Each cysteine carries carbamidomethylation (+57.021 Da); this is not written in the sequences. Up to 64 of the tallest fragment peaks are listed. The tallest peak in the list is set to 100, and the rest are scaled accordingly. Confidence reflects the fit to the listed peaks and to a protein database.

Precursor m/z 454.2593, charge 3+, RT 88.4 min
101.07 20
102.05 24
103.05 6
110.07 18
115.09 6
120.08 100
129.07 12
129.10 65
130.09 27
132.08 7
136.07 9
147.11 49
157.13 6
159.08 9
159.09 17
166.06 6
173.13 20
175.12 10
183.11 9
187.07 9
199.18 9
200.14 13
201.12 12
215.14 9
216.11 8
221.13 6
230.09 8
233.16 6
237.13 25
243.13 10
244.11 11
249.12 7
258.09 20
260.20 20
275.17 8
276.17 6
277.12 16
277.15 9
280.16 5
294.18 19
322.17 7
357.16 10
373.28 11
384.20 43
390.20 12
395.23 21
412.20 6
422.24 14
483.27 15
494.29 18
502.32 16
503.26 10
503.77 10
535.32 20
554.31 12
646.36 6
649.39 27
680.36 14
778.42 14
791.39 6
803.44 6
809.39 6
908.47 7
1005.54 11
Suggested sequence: NLKPCVFELLK
ID confidence: 99%
Modifications: only the fixed ones | Calculated monoisotopic mass: 1359.7584 Da | Mass error: -1.7 ppm | Source protein: Syndecan (MEDL_66476, A0A8S3VA31) | Residues: 14-24 | Neutral mass: 1359.756 Da | Order taken from the database: N1-K3, P4-V6
Fragment annotation:
102.05: immonium E
120.08: immonium F
129.10: y_1-H2O
130.09: y_1-NH3
147.11: y_1
200.14: a_2
260.20: y_2
357.16: internal-PCV
373.28: y_3
390.20: internal-FEL
502.32: y_4
649.39: y_5
1005.54: y_8

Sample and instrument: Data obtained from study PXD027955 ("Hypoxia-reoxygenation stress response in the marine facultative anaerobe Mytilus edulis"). The sample was obtained from Mytilus edulis. Sample conditions: material: digestive gland mitochondria; extract: phosphoprotein enrichment; treatment: hypoxia-reoxygenation (10 min anoxia, 15 min reoxygenation). enzyme=trypsin. The instrument used was Q Exactive.